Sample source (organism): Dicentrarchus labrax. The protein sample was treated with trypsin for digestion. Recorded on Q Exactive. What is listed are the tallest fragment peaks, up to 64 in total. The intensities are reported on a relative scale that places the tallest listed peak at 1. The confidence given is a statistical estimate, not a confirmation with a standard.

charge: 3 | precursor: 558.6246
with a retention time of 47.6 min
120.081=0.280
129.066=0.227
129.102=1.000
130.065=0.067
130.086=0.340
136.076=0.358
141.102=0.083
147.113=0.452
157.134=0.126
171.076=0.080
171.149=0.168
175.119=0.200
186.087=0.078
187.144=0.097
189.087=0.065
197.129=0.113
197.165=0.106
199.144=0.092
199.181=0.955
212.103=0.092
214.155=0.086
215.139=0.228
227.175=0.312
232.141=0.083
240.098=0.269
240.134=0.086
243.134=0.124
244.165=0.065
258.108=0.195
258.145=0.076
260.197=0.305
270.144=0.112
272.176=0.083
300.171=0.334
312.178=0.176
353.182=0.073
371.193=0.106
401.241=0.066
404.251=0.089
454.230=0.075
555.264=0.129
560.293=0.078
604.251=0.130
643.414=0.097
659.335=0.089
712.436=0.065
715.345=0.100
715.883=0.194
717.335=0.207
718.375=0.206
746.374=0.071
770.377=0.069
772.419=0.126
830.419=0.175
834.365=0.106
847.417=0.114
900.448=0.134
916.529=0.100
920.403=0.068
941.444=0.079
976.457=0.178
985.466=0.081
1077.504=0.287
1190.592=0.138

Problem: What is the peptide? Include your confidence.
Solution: LLEQLTEEGQEKEK
How sure: firm, 99%

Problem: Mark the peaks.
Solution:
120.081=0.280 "unknown"
129.066=0.227 "unknown"
129.102=1.000 "y(1)-H2O"
130.065=0.067 "unknown"
130.086=0.340 "y(1)-NH3"
136.076=0.358 "unknown"
141.102=0.083 "unknown"
147.113=0.452 "y(1)"
157.134=0.126 "unknown"
171.076=0.080 "unknown"
171.149=0.168 "unknown"
175.119=0.200 "unknown"
186.087=0.078 "unknown"
187.144=0.097 "unknown"
189.087=0.065 "unknown"
197.129=0.113 "unknown"
197.165=0.106 "unknown"
199.144=0.092 "unknown"
199.181=0.955 "a(2)"
212.103=0.092 "unknown"
214.155=0.086 "unknown"
215.139=0.228 "unknown"
227.175=0.312 "b(2)"
232.141=0.083 "unknown"
240.098=0.269 "unknown"
240.134=0.086 "unknown"
243.134=0.124 "unknown"
244.165=0.065 "unknown"
258.108=0.195 "unknown"
258.145=0.076 "y(2)-H2O"
260.197=0.305 "unknown"
270.144=0.112 "unknown"
272.176=0.083 "unknown"
300.171=0.334 "unknown"
312.178=0.176 "unknown"
353.182=0.073 "internal LEQ-H2O"
371.193=0.106 "internal LEQ"
401.241=0.066 "unknown"
404.251=0.089 "y(3)"
454.230=0.075 "unknown"
555.264=0.129 "unknown"
560.293=0.078 "unknown"
604.251=0.130 "unknown"
643.414=0.097 "unknown"
659.335=0.089 "unknown"
712.436=0.065 "unknown"
715.345=0.100 "y(12)-H2O^2"
715.883=0.194 "unknown"
717.335=0.207 "unknown"
718.375=0.206 "y(6)"
746.374=0.071 "unknown"
770.377=0.069 "unknown"
772.419=0.126 "unknown"
830.419=0.175 "unknown"
834.365=0.106 "unknown"
847.417=0.114 "y(7)"
900.448=0.134 "unknown"
916.529=0.100 "unknown"
920.403=0.068 "unknown"
941.444=0.079 "unknown"
976.457=0.178 "y(8)"
985.466=0.081 "unknown"
1077.504=0.287 "y(9)"
1190.592=0.138 "y(10)"

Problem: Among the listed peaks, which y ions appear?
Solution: y1, y3, y6, y7, y8, y9 and y10.

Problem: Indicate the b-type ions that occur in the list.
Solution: b2.

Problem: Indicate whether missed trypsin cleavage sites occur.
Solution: 1 found, after K12.